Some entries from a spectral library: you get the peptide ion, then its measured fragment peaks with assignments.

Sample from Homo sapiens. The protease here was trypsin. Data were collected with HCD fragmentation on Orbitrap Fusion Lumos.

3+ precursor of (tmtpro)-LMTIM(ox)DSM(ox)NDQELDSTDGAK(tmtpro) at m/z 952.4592
	178.403 24
	178.410 84
	217.064 4 <SM(ox)-H2O internal>
	230.170 12
	233.180 4
	235.074 5 <SM(ox) internal>
	240.097 5 <QE-H2O internal>
	241.081 5
	244.092 5 <DQ internal>
	258.108 11 <QE internal>
	262.085 7 <M(ox)N internal>
	263.069 7 <M(ox)D internal>
	268.092 4
	286.103 5
	305.214 14 <cleaved tag>
	332.090 9 <M(ox)DS-H2O internal>
	350.101 6 <M(ox)DS internal>
	356.108 4
	358.135 6 <NDQ internal>
	373.135 7 <DQE internal>
	373.233 4
	377.112 8 <M(ox)ND internal>
	388.288 5
	390.304 6 <a(1)+>
	418.298 49 <b(1)+>
	446.133 4
	450.317 8
	451.320 99 <y(1)+>
	455.756 9
	464.144 9 <DSM(ox)N internal>
	479.126 6
	487.178 6 <NDQE internal>
	522.357 26 <y(2)+>
	547.780 6
	549.339 44 <b(2)+>
	556.785 8
	578.376 5
	579.171 8
	579.378 100 <y(3)+>
	589.299 5
	606.360 5
	606.818 6
	621.299 5
	632.376 10 <b(3)-H2O+>
	649.383 5
	650.386 57 <b(3)+>
	655.328 4
	675.347 4 <y(10)-H2O++>
	676.393 4 <y(4)-H2O+>
	690.202 4
	693.403 5
	694.405 65 <y(4)+>
	703.832 7
	712.839 13
	726.206 6
	735.475 11 <a(4)+>
	735.834 6
	744.345 5
	744.839 12
	745.460 25 <b(4)-H2O+>
	759.352 4
	762.469 5
	763.470 96 <b(4)+>
	767.861 5
	768.355 5
	776.868 4
	777.442 6 <y(5)-H2O+>
	795.453 43 <y(5)+>
	823.873 4
	832.387 4
	832.881 6
	841.389 11
	846.460 7
	846.508 15 <b(5)-CH4SO+>
	853.455 7
	864.383 6
	864.474 7 <y(6)-H2O+>
	864.879 8
	873.388 12
	882.485 58 <y(6)+>
	910.506 63 <b(5)+>
	961.534 22 <b(6)-CH4SO+>
	979.501 16 <y(7)-H2O+>
	997.512 74 <y(7)+>
	1025.532 53 <b(6)+>
	1048.565 9 <b(7)-CH4SO+>
	1092.585 10 <y(8)-H2O+>
	1094.554 7 <b(7)-H2O+>
	1110.595 41 <y(8)+>
	1112.564 33 <b(7)+>
	1195.601 13 <b(8)-CH4SO+>
	1221.628 7 <y(9)-H2O+>
	1239.639 17 <y(9)+>
	1241.588 6 <b(8)-H2O+>
	1259.601 19 <b(8)+>
	1309.645 7 <b(9)-CH4SO+>
	1373.644 8 <b(9)+>
	1424.673 10 <b(10)-CH4SO+>
	1488.672 11 <b(10)+>
	1821.604 5
Certainty: almost certain

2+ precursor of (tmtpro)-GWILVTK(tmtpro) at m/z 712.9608
	110.071 4
	120.732 1
	140.529 2
	140.533 1
	141.087 2
	143.247 1
	143.459 2
	152.165 1
	159.092 2 <imm. W>
	161.739 2
	167.111 1
	172.515 2
	173.150 2
	178.405 94
	178.412 27
	179.169 3
	181.735 2
	184.208 2
	184.356 2
	197.642 1
	199.785 2
	211.227 2
	228.062 2
	230.170 24
	232.176 5
	233.180 10
	233.187 4
	233.355 2
	248.194 2
	264.975 2
	272.174 2
	274.610 2
	283.708 2
	305.214 13 <cleaved tag>
	314.149 2
	334.240 4 <a(1)+>
	343.328 2
	362.236 33 <b(1)+>
	375.986 2
	376.250 2
	377.949 2
	387.179 2
	388.288 4
	413.252 2 <WIL internal>
	451.320 41 <y(1)+>
	482.314 2
	489.362 2
	511.317 2
	520.321 25 <a(2)+>
	532.343 2 <y(6)++>
	548.316 71 <b(2)+>
	551.363 2
	552.368 77 <y(2)+>
	574.810 2
	586.352 2
	603.383 2
	633.405 19 <a(3)+>
	650.435 2
	651.436 50 <y(3)+>
	661.400 92 <b(3)+>
	684.420 2
	693.418 2
	718.436 2
	719.430 2
	746.489 9 <a(4)+>
	764.521 61 <y(4)+>
	774.484 100 <b(4)+>
	786.444 2
	845.556 7 <a(5)+>
	869.095 2
	869.806 2
	873.552 75 <b(5)+>
	877.605 29 <y(5)+>
	880.086 2
	907.508 4
	929.507 3
	930.571 3
	956.589 3 <b(6)-H2O+>
	960.567 3
	964.050 3
	966.584 3
	974.600 24 <b(6)+>
	992.609 3
	1031.603 3
	1040.632 2
	1063.684 15 <y(6)+>
	1090.099 2
	1120.705 15
	1192.740 10
	1195.747 10
	1245.768 4
	1246.757 5
	1249.770 3
	1251.780 3
	1252.778 4
	1262.785 16
	1263.780 65
	1264.776 78
	1267.787 39
	1269.795 58
Certainty: almost certain